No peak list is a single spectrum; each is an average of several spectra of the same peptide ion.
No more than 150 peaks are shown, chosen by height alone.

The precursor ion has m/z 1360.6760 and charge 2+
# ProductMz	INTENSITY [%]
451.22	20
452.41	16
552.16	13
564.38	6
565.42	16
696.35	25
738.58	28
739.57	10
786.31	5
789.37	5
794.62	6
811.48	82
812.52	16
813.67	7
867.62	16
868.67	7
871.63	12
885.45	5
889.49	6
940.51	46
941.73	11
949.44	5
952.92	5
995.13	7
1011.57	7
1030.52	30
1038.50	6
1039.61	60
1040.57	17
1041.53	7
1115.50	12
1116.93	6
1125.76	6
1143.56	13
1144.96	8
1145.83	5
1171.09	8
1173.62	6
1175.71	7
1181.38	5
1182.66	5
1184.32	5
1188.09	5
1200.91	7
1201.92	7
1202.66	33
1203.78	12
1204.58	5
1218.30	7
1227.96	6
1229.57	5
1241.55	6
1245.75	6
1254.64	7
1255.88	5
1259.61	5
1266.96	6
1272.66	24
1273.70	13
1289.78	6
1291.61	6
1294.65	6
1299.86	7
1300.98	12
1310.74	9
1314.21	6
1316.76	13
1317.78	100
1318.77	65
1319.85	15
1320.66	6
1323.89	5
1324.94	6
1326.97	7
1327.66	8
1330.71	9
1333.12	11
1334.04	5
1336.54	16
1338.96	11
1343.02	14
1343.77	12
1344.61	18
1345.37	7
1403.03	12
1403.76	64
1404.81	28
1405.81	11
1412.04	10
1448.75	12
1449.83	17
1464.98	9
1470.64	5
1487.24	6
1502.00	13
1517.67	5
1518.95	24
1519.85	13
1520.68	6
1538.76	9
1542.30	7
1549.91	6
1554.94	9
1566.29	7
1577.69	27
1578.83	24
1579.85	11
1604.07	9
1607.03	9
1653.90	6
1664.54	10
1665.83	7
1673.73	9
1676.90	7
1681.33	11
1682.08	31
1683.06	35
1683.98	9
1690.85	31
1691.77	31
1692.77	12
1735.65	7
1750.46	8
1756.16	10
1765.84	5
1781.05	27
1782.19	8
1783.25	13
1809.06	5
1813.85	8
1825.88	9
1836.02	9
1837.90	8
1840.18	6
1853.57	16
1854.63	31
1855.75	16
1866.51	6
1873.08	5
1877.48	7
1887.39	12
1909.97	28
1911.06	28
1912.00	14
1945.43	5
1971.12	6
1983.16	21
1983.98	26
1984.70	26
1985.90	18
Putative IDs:
- (+304.21)-FIMDEVYDMELYEWTK(+304.21): 99%
Modifications: an iTRAQ 8-plex tag on the N-terminus and an iTRAQ 8-plex tag on K16; Monoisotopic mass: 2719.3375 Da
Peak annotations:
- y1+, 451.22
- y2+, 552.16
- y3+, 738.58
- y4+, 867.62
- y5+, 1030.52
- y6+, 1143.56
- y7+, 1272.66
- y8+, 1403.76
- y9+, 1518.95
- y10+, 1682.08
- y11+, 1781.05
- y12+, 1909.97
- b2+, 565.42
- b3+, 696.35
- b4+, 811.48
- b5+, 940.51
- b6+, 1039.61
- b7+, 1202.66
- b8+, 1317.78
- b9+, 1448.75
- b10+, 1577.69
- b11+, 1690.85
- y6-H2O+, 1125.76
- y7-H2O+, 1254.64
- b12-H2O+, 1836.02
- a6+, 1011.57
- y3+ M+1, 739.57
- b4+ M+1, 812.52
- y4+ M+1, 868.67
- b6+ M+1, 1040.57
- b7+ M+1, 1203.78
- y7+ M+1, 1273.70
- b8+ M+1, 1318.77
- y8+ M+1, 1404.81
- y9+ M+1, 1519.85
- b10+ M+1, 1578.83
- y10+ M+1, 1683.06
- b11+ M+1, 1691.77
- y11+ M+1, 1782.19
- y12+ M+1, 1911.06

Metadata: The sample was sourced from Arabidopsis thaliana. The technique used to fragment the peptides was CID. Fragment tolerance: 0.5 m/z.